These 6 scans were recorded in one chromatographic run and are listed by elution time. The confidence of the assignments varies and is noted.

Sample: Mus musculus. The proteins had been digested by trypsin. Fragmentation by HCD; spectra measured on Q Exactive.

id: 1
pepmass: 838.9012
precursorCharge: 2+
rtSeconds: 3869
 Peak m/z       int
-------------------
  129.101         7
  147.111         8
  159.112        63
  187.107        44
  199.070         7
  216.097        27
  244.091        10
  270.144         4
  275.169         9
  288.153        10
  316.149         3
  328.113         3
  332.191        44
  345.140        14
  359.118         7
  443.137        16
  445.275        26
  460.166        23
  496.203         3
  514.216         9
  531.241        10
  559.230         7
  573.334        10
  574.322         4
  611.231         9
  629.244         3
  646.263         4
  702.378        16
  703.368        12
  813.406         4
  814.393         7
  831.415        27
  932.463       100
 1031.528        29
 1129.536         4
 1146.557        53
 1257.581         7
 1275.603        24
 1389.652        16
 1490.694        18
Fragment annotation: 147.111 is y1 +K, 275.169 is y3 +GA, 332.191 is y4 +G, 445.275 is y5 +L, 573.334 is y6 +Q, 702.378 is y7 +E, 831.415 is y8 +Q(+0.98), 932.463 is y9 +T, 1031.528 is y10 +V, 1146.557 is y11 +D, 1275.603 is y12 +E, 1389.652 is y13 +N, 1490.694 is y14 +T, 187.107 is b2 +SV, 288.153 is b3 +T, 531.241 is b5 +NE, 646.263 is b6 +D, 129.101 is y1-18, 813.406 is y8-18, 814.393 is y8-17, 1129.536 is y11-17, 1257.581 is y12-18, 270.144 is b3-18, 514.216 is b5-17, 629.244 is b6-17, 159.112 is a2, 216.097 is int(TN), 244.091 is int(NE), 316.149 is int(DVT), 345.140 is int(TNE), 359.118 is int(NED), 460.166 is int(TNED)
Best hit: SVTNEDVTQ(+0.98)EQLGGAK
Est. probability: 70%
Next best: SVTNEDVTQEQ(+0.98)LGGAK (25%)

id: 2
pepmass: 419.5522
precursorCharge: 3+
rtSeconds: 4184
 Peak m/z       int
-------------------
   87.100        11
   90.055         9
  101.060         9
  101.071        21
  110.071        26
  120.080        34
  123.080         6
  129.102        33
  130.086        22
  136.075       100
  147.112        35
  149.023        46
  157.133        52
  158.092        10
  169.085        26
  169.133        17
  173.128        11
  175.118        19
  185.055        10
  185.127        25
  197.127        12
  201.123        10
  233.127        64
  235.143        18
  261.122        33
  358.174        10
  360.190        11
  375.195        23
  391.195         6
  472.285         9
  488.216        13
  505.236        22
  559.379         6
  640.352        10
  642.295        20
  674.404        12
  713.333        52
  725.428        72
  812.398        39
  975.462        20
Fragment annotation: 147.112 is y1 +K, 391.195 is y3 +FN(-17.03), 505.236 is y4 +N, 642.295 is y5 +H, 713.333 is y6 +A, 812.398 is y7 +V, 975.462 is y8 +Y, 358.174 is y9^3 +P, 185.127 is b2 +IA, 129.102 is y1-18, 130.086 is y1-17, 488.216 is y4-17, 157.133 is a2, 233.127 is int(PY-28), 261.122 is int(PY), 360.190 is int(PYV), 110.071 is imm H, 120.080 is imm F, 136.075 is imm Y
Best hit: IAPYVAHNFN(-17.03)K
Est. probability: 55%
Next best: IAPYVAHN(-17.03)FNK (15%)

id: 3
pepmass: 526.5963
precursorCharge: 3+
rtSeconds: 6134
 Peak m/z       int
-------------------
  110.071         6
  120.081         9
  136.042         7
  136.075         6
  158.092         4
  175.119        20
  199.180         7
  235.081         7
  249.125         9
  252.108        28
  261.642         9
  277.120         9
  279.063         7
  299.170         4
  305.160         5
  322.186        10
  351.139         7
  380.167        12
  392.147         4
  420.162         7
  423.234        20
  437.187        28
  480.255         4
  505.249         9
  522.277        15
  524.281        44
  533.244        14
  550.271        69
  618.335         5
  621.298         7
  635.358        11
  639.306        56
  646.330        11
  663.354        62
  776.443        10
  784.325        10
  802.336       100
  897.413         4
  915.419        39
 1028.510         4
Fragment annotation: 175.119 is y1 +R, 322.186 is y2 +F, 423.234 is y3 +T, 524.281 is y4 +T, 639.306 is y5 +D, 802.336 is y6 +M(+31.99), 915.419 is y7 +L, 1028.510 is y8 +L, 252.108 is b2 +NH, 380.167 is b3 +Q, 437.187 is b4 +G, 550.271 is b5 +L, 663.354 is b6 +L, 776.443 is b7 +L, 158.092 is y1-17, 305.160 is y2-17, 621.298 is y5-18, 784.325 is y6-18, 897.413 is y7-18, 235.081 is b2-17, 420.162 is b4-17, 533.244 is b5-17, 646.330 is b6-17, 522.277 is a5, 635.358 is a6, 249.125 is int(LM(+31.99)-28), 277.120 is int(LM(+31.99)), 279.063 is int(M(+31.99)D), 299.170 is int(QGL), 392.147 is int(LM(+31.99)D), 110.071 is imm H, 120.081 is imm F
Best hit: NHQGLLLM(+31.99)DTTFR
Est. probability: 90%
Modified residues: dioxidation on M8; Calculated mass: 1576.7668 Da

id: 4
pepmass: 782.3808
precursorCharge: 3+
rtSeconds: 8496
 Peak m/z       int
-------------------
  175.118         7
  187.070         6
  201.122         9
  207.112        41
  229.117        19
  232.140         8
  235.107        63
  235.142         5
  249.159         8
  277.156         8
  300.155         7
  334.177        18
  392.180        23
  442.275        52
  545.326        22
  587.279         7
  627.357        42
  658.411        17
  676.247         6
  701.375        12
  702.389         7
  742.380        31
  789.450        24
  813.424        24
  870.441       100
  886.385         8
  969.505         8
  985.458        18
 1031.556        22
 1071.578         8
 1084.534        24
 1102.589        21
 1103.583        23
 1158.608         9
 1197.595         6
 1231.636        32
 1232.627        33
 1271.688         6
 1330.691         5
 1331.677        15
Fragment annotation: 175.118 is y1 +R, 232.140 is y2 +G, 442.275 is y4 +PL, 627.357 is y6 +GQ, 742.380 is y7 +D, 813.424 is y8 +A, 870.441 is y9 +G, 969.505 is y10 +V, 1084.534 is y11 +D, 676.247 is b8, 886.385 is b10 +PL, 985.458 is b11 +V, 277.156 is y5-17^2, 187.070 is int(AD), 201.122 is int(LD-28), 229.117 is int(LD), 392.180 is int(YLD)
Best hit: GANSSSGN(+0.98)PLVYLDVGADGQPLGR
Est. probability: 50%
Next best: GAN(+0.98)SSSGNPLVYLDVGADGQPLGR (45%)

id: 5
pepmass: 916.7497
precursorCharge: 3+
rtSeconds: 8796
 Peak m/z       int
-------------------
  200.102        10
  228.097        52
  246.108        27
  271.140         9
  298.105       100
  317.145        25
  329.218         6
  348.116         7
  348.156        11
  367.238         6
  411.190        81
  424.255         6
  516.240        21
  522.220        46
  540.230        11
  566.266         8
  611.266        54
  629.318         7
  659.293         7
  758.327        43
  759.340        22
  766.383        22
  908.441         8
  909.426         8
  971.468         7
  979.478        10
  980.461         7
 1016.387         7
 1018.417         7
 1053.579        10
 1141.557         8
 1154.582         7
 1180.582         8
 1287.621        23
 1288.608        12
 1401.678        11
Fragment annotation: 298.105 is y2 +C(+47.98)K, 411.190 is y3 +L, 540.230 is y4 +E, 611.266 is y5 +A, 758.327 is y6 +F, 1018.417 is y8 +ME, 246.108 is b3 +SSA, 317.145 is b4 +A, 516.240 is b6 +QA, 629.318 is b7 +I, 766.383 is b8 +H, 1287.621 is b13, 522.220 is y4-18, 228.097 is b3-18, 200.102 is int(AQ), 271.140 is int(AAQ), 348.156 is int(EFA)
Best hit: SSAAQAIHPGYGFLSENMEFAELC(+47.98)K
Est. probability: 90%
Modified residues: trioxidation on C24; Calculated mass: 2747.2207 Da

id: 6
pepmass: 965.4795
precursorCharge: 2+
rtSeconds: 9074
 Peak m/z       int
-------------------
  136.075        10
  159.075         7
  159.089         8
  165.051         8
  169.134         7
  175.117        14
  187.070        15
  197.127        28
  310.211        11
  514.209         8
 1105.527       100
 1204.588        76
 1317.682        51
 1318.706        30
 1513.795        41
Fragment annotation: 175.117 is y1 +R, 1105.527 is y10, 1204.588 is y11 +V, 1317.682 is y12 +I, 1513.795 is y14 +PV, 187.070 is b2 +GE, 514.209 is b5 +ETP, 159.075 is a2, 169.134 is int(PV-28), 197.127 is int(PV), 310.211 is int(PVI)
Best hit: GEETPVIVGSALC(+57.02)ALEQ(+0.98)R
Est. probability: 80%